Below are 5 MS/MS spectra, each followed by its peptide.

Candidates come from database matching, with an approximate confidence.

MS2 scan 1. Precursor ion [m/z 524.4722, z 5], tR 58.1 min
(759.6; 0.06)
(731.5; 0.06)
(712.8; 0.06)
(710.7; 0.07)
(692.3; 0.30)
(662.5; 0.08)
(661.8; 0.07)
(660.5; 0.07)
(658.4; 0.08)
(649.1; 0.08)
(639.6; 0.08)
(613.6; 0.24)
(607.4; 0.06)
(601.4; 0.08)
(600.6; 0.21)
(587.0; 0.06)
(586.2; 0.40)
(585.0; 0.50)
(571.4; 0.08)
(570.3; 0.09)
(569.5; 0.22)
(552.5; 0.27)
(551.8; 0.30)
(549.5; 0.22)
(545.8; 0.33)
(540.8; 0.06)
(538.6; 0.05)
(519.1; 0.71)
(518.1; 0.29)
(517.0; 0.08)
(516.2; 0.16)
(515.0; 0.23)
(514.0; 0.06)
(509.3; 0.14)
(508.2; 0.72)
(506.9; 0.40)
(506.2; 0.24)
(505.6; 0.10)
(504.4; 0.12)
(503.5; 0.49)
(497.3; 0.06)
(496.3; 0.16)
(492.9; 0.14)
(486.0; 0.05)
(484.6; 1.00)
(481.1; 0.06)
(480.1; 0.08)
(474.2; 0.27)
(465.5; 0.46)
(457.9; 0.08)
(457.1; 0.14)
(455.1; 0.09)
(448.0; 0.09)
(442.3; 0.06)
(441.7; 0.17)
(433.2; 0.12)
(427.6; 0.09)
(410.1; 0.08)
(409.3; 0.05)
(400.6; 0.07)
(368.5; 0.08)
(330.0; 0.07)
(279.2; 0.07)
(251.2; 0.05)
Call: DYYNFPLALAGPPPPPPPPHPHAR [99%]
Annotated peaks: {"y4": 480.1, "y9^2": 503.5, "y12^2": 649.1, "y13^3": 465.5, "y14^3": 484.6, "y15^3": 508.2, "y16^3": 545.8, "y17^3": 569.5, "b2": 279.2, "b3": 442.3, "a2": 251.2}

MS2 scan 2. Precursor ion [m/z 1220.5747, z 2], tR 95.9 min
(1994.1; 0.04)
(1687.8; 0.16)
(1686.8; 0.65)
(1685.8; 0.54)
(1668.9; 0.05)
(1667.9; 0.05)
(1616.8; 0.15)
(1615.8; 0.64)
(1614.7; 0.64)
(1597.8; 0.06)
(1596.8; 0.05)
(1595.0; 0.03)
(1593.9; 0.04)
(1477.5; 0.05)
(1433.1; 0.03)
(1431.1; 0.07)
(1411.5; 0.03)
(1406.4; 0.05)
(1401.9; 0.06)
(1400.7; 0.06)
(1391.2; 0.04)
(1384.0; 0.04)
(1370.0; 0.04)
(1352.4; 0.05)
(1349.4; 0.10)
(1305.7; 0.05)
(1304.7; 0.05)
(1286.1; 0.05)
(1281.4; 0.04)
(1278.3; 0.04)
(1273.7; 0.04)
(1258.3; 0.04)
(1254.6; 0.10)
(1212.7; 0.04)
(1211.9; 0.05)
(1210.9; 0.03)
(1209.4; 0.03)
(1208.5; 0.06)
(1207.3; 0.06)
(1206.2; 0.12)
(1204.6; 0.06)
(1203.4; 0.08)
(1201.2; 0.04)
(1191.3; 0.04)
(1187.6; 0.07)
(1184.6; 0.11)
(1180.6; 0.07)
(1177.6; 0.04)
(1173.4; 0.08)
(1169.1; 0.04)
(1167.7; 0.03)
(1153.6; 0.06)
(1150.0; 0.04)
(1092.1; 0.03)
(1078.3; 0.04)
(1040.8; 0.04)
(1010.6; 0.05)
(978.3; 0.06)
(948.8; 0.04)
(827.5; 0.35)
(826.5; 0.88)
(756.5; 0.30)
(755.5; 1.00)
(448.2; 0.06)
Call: MEDLMQVYDQFTLAPPLPSASS [90%]
Annotated peaks: {"y5": 448.2, "y8": 755.5, "y9": 826.5, "y11": 1040.8, "y12": 1187.6, "y15": 1593.9, "b8": 1010.6, "b11": 1400.7, "b13": 1614.7, "b14": 1685.8, "b13-H2O": 1596.8, "b13-NH3": 1597.8, "b14-H2O": 1667.9, "y8 13C": 756.5, "y9 13C": 827.5, "y15 13C": 1595.0, "b13 13C": 1615.8, "b14 13C": 1686.8}

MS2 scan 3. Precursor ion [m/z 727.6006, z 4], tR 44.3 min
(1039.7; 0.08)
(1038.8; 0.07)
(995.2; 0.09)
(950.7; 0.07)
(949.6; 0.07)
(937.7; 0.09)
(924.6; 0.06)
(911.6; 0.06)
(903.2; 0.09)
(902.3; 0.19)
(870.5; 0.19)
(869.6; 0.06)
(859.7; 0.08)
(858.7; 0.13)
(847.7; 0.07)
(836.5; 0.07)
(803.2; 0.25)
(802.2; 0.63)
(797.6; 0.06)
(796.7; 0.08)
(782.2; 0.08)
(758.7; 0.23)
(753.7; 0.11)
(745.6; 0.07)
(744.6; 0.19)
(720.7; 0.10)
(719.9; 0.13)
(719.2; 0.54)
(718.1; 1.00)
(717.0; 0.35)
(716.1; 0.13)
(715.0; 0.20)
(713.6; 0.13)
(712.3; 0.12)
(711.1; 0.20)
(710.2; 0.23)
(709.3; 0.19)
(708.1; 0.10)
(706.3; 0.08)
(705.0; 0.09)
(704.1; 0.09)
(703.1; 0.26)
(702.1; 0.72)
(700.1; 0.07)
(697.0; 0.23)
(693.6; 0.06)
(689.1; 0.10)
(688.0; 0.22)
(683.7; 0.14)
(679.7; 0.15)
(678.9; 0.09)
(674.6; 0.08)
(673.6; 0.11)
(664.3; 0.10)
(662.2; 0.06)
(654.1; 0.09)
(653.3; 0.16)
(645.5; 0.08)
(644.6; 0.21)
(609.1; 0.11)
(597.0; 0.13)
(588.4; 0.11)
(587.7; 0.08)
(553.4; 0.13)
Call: WNTHGHVSDASISLGESVSDMAPTRPR [99%]
Annotated peaks: {"y13^2": 702.1, "y15^2": 802.2, "y16^2": 858.7, "y18^2": 937.7, "y19^2": 995.2, "y20^2": 1038.8, "b10^2": 553.4, "b13^2": 697.0, "b14^2": 753.7, "b15^2": 782.2}

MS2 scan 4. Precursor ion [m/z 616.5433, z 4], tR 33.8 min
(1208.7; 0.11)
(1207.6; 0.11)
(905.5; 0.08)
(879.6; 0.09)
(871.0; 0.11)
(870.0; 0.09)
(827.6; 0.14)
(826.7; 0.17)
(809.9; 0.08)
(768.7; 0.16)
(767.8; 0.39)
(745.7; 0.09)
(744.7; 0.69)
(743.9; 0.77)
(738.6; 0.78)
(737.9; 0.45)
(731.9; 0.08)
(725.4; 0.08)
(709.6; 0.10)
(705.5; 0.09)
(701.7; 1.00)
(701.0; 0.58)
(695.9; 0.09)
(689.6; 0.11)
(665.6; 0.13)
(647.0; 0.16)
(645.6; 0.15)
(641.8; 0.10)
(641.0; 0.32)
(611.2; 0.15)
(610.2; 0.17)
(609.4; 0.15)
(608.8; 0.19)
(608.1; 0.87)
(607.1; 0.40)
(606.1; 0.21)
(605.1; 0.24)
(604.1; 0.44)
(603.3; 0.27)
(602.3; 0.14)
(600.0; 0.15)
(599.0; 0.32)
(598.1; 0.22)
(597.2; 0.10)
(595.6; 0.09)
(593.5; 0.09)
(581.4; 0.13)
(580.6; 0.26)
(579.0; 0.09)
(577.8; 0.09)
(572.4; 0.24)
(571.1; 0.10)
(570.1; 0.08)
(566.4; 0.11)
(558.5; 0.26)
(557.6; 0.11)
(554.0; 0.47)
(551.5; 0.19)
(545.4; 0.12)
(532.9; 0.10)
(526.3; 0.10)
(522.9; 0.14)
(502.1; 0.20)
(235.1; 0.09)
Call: YAQYQASSFQESLREENEKR [99%]
Annotated peaks: {"y10^2": 645.6, "y11^2": 709.6, "y13^2": 826.7, "y13^3": 551.5, "y14^2": 870.0, "y15^2": 905.5, "y15^3": 604.1, "y16^3": 647.0, "y18^3": 743.9, "y19^3": 767.8, "b2": 235.1, "b4": 526.3, "b6": 725.4, "b12^2": 695.9, "y14^3 or y9^2": 580.6}

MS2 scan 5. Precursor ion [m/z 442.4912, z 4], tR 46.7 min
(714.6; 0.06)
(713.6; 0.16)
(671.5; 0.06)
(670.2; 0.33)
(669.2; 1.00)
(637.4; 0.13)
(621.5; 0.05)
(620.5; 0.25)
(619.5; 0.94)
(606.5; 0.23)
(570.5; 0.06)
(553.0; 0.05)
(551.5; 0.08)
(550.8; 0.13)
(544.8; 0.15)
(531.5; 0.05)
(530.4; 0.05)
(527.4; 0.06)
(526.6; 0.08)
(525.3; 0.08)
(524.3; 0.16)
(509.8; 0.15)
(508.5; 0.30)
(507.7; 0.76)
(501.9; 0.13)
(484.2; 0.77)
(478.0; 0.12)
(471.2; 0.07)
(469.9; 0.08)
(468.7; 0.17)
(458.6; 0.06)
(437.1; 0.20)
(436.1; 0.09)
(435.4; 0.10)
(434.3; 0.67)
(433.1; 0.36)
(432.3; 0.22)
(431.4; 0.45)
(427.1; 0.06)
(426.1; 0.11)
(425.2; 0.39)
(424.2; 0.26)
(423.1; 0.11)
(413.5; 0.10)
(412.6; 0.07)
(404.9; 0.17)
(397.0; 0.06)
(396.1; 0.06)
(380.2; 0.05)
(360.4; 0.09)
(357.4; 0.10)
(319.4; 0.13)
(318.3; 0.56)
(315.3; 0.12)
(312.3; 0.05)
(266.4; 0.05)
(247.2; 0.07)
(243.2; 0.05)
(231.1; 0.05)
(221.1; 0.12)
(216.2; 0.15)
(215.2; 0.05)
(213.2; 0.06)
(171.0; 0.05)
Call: KYGKDFQAIADVIGNK [90%]
Annotated peaks: {"y3": 318.3, "y4": 431.4, "y4^2": 216.2, "y5": 530.4, "b7^2": 434.3, "b11^2": 619.5, "b12^2": 669.2, "b13^3": 484.2, "y2-H2O": 243.2}

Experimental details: Source species: Homo sapiens. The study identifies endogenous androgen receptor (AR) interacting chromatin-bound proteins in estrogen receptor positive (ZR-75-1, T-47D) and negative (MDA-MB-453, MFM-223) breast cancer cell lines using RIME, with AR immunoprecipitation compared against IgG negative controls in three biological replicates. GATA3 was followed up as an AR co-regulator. For digestion, trypsin was used. Recorded with CID fragmentation (instrument: LTQ Orbitrap Velos). Fragment tolerance: 0.5 m/z.